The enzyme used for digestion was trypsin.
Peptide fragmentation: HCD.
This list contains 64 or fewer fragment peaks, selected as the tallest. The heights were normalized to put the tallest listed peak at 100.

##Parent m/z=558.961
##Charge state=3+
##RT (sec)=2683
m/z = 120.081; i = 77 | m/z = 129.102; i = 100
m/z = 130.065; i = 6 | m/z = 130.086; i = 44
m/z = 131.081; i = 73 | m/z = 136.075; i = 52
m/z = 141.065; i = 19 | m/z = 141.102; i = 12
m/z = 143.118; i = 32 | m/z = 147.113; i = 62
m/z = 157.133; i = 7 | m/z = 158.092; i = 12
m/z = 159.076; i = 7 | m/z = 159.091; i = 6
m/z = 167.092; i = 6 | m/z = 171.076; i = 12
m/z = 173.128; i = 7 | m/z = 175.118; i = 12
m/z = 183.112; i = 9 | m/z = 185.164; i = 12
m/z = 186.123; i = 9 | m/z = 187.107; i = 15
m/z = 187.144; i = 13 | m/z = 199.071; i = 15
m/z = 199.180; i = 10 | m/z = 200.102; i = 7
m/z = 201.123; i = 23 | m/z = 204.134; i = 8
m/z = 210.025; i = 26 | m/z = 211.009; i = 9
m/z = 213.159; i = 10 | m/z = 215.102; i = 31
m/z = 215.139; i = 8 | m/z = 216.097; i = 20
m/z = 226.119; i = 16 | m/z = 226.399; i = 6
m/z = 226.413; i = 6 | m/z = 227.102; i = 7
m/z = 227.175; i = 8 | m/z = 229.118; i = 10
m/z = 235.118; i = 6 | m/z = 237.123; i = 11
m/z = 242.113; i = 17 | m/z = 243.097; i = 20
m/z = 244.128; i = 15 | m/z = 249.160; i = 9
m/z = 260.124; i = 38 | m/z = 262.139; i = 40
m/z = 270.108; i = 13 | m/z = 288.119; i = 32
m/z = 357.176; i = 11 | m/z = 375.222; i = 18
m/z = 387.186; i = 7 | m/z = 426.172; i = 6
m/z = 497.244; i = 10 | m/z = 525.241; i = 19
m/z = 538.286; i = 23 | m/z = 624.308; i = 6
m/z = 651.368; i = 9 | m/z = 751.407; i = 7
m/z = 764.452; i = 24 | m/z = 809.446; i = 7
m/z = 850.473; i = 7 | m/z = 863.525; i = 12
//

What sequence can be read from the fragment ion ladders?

Precursor m/z = 558.961, charge = 3+, neutral mass = 1673.861 Da.

Start at 19.018 (water plus a proton) and follow the y series from the C-terminus:
y1 147.113: +128.095 = K
y2 262.139: +115.026 = D
y3 375.222: +113.083 = L/I
y4 538.286: +163.064 = Y
y5 651.368: +113.082 = L/I
y6 764.452: +113.084 = L/I
y7 863.525: +99.073 = V
Remainder from the last y ion to MH+: 811.34 = an unresolved gap

From a start of one proton (1.007), the b ions read from the N-terminal end:
b1 159.076: +158.069 = T with the terminal +57.02
b2 288.119: +129.043 = E
b3 387.186: +99.067 = V

Across the two ladders, b 387.186 to the complement of y 863.525: 425.16 = an unresolved gap

From these steps alone: [+57.0215]-TEV[gap 425.16]VLLYLDK. Leu and Ile weigh the same, so both are written L.

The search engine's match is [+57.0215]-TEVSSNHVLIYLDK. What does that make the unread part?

- SSNH: calculated 425.166, observed 425.16
Whole peptide: calculated 1673.862 Da, measured 1673.861.

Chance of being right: 0.90
Peak annotations:
- y1-H2O, 129.102
- y1-NH3, 130.086
- a1, 131.081
- imm. Y, 136.075
- y1, 147.113
- b1, 159.076
- y2-H2O, 244.128
- a2, 260.124
- y2, 262.139
- b2-H2O, 270.108
- b2, 288.119
- y3, 375.222
- b3, 387.186
- SSNH internal, 426.172
- y4, 538.286
- y5, 651.368
- y6, 764.452
- y7, 863.525